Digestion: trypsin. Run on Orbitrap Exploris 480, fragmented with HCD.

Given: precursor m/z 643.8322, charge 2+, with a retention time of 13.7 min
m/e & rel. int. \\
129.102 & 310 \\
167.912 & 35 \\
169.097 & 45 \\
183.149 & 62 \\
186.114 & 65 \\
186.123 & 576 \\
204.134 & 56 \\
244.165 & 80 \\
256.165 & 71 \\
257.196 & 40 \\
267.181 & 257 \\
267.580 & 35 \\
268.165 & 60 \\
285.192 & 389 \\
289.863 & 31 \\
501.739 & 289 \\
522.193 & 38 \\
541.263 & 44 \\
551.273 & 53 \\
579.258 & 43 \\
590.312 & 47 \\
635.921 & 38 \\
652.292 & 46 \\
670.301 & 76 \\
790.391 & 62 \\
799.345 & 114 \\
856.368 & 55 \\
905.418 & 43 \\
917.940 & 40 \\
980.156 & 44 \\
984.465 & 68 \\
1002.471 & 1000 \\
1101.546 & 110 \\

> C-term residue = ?
That is lysine (K).

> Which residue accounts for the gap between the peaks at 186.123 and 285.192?
Gap of 99.069 observed, consistent with residue mass 99.068 for valine (V).

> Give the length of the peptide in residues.
12 amino acid residues.

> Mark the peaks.
204.134 -> y2+ +GK, 590.312 -> y5+ +KEE, 790.391 -> y7+ +AE, 905.418 -> y8+ +D, 1002.471 -> y9+ +P, 501.739 -> y9++, 1101.546 -> y10+ +V, 551.273 -> y10++, 186.123 -> b2+ +GK, 285.192 -> b3+ +V, 129.102 -> y1-H2O+, 984.465 -> y9-H2O+, 169.097 -> b2-NH3+, 267.181 -> b3-H2O+, 268.165 -> b3-NH3+, 257.196 -> a3+, 541.263 -> int PDAEK, 670.301 -> int PDAEKE

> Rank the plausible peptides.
{"GKVPDAEKEEGK": "very high, 99%"}

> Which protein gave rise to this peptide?
Protein TIC 100 (AXG93_4273s1270, A0A176VGH9), residues 38 to 49.

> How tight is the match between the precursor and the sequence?
Calculation gives m/z 643.8330, hence an error of -1.2 ppm.

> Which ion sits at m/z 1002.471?
m/z 1002.471 represents y9+, namely the last 9 residues (PDAEKEEGK), charge 1+.